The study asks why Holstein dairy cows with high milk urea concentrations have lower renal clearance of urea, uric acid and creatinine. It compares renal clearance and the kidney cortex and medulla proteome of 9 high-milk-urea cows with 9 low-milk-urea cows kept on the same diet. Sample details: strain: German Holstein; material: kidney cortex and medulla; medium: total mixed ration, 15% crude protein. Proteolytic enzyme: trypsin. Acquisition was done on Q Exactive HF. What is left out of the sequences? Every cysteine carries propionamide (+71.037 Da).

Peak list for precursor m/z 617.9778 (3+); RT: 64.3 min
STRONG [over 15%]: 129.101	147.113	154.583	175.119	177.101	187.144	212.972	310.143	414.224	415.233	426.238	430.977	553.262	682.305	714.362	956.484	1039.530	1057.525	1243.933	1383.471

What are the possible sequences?
TIRPMDIETIEGSVM[Dioxidation]K (0.90)

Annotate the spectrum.
682.305 [y6] | 553.262 [y5] | 714.362 [b6] | 187.144 [a2] | 129.101 [y1-H2O] | 956.484 [b8] | 310.143 [y2] | 1057.525 [b9] | 1039.530 [b9-H2O] | 147.113 [y1] | 414.224 [b7²⁺]

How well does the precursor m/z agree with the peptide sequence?
From the calculated m/z, 617.9779, an error of -0.1 ppm follows.

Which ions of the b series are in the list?
b6, b7, b8 and b9.

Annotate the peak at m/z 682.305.
m/z 682.305, ion y6, the last 6 residues (EGSVMK), charge 1+.